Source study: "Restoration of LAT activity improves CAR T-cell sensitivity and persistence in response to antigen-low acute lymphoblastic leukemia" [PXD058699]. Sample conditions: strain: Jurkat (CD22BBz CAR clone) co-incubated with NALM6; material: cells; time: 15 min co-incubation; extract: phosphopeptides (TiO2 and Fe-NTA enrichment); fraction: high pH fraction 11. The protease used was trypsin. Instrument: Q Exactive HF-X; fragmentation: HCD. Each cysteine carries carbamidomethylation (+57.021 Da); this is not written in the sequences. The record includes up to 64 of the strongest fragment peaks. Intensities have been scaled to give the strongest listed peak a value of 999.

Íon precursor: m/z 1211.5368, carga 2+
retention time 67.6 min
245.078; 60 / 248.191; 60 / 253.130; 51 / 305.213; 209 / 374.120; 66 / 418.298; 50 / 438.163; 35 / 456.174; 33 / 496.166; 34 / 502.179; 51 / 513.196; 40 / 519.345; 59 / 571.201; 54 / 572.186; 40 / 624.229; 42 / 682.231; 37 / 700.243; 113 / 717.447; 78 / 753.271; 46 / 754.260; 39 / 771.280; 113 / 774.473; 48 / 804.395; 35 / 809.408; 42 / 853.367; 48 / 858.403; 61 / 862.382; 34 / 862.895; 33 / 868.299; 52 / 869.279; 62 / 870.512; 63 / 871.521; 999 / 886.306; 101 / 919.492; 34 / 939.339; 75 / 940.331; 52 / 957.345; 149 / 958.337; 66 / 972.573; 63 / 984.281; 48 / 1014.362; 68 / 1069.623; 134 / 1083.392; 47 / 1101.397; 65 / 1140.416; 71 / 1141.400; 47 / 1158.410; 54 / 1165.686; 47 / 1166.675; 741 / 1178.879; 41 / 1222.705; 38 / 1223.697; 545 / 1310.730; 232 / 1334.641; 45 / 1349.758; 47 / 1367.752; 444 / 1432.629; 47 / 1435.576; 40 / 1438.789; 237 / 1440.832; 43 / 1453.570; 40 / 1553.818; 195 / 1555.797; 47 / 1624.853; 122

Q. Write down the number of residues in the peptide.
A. Peptide length = 24 residues.

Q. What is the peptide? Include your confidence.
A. DEEQS(ph)EADAGSGPPTPGPTTLGPK(+4) - 99%

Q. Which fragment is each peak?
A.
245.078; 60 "b2" / 248.191; 60 "y2" / 253.130; 51 "unassigned" / 305.213; 209 "y3" / 374.120; 66 "b3" / 418.298; 50 "y4" / 438.163; 35 "unassigned" / 456.174; 33 "unassigned" / 496.166; 34 "unassigned" / 502.179; 51 "b4" / 513.196; 40 "unassigned" / 519.345; 59 "y5" / 571.201; 54 "b5-98" / 572.186; 40 "unassigned" / 624.229; 42 "unassigned" / 682.231; 37 "unassigned" / 700.243; 113 "b6-98" / 717.447; 78 "y7" / 753.271; 46 "unassigned" / 754.260; 39 "unassigned" / 771.280; 113 "b7-98" / 774.473; 48 "y8" / 804.395; 35 "unassigned" / 809.408; 42 "unassigned" / 853.367; 48 "unassigned" / 858.403; 61 "unassigned" / 862.382; 34 "unassigned" / 862.895; 33 "unassigned" / 868.299; 52 "unassigned" / 869.279; 62 "unassigned" / 870.512; 63 "unassigned" / 871.521; 999 "y9" / 886.306; 101 "b8-98" / 919.492; 34 "unassigned" / 939.339; 75 "unassigned" / 940.331; 52 "unassigned" / 957.345; 149 "b9-98" / 958.337; 66 "unassigned" / 972.573; 63 "y10" / 984.281; 48 "b8" / 1014.362; 68 "b10-98" / 1069.623; 134 "y11" / 1083.392; 47 "unassigned" / 1101.397; 65 "b11-98" / 1140.416; 71 "unassigned" / 1141.400; 47 "unassigned" / 1158.410; 54 "unassigned" / 1165.686; 47 "unassigned" / 1166.675; 741 "y12" / 1178.879; 41 "unassigned" / 1222.705; 38 "unassigned" / 1223.697; 545 "y13" / 1310.730; 232 "y14" / 1334.641; 45 "unassigned" / 1349.758; 47 "unassigned" / 1367.752; 444 "y15" / 1432.629; 47 "unassigned" / 1435.576; 40 "unassigned" / 1438.789; 237 "y16" / 1440.832; 43 "unassigned" / 1453.570; 40 "b15-98" / 1553.818; 195 "y17" / 1555.797; 47 "unassigned" / 1624.853; 122 "y18"

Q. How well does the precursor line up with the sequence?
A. Error +2.8 ppm vs. calculated m/z 1211.5334.

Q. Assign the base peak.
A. It is y9 at m/z 871.521: the last 9 residues (PGPTTLGPK), charge 1+.

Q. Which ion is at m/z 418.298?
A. Ion: y4. m/z: 418.298. Corresponds to the last 4 residues (LGPK), charge 1+.